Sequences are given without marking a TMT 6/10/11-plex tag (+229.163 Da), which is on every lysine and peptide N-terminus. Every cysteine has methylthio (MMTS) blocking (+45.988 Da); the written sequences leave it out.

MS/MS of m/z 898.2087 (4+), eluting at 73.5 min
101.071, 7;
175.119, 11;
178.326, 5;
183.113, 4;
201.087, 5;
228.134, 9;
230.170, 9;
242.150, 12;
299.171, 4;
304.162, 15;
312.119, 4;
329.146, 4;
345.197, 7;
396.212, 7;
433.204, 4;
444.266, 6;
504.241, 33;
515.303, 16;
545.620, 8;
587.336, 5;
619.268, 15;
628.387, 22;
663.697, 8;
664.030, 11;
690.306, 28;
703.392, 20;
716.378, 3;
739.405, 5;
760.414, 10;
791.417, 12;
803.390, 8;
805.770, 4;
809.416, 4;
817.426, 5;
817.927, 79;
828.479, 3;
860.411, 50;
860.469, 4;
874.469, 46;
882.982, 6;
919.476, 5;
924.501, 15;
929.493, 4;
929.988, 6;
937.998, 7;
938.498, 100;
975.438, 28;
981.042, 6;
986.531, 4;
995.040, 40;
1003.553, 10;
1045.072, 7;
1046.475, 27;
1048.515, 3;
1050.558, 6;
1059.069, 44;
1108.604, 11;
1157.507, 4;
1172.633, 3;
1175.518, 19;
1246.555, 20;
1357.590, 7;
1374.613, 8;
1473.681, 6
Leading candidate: MVALM(+15.99)QEKNDLQLQVQAEADGLADAEER
Confidence in the match: 50%
Other contenders: M(+15.99)VALMQEKNDLQLQVQAEADGLADAEER (prob. 50%)
Source protein: Myosin-4 (Myh4, Q5SX39); Species: Mus musculus
What each peak is (first sequence): 101.071 imm(Q); 175.119 y1; 201.087 int(AE); 228.134 int(QV); 230.170 tag ion; 242.150 int(LQ); 299.171 int(VQA); 304.162 y2; 329.146 int(QAE); 433.204 y3; 504.241 y4; 587.336 int(KND); 619.268 y5; 690.306 y6; 716.378 int(EKND); 803.390 y7; 809.416 b10-NH3²⁺; 860.411 y8; 929.988 b12-NH3²⁺; 975.438 y9; 986.531 b13-NH3²⁺; 995.040 b13²⁺; 1046.475 y10; 1050.558 b14-NH3²⁺; 1059.069 b14²⁺; 1108.604 b15²⁺; 1157.507 y11-H2O; 1172.633 b16²⁺; 1175.518 y11; 1246.555 y12; 1357.590 y13-NH3; 1374.613 y13; 1473.681 y14

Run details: The sample originates from Mus musculus. Recorded for this sample: strain: C57BL/6J; material: quadriceps muscle; extract: TiO2 phosphopeptide enrichment (acetyl-lysine flow-through); sex: male; mixed groups: young, aged, aged + Corylin, pooled reference. Digestion protease: trypsin. Tandem mass spectra were obtained on Orbitrap Fusion Lumos.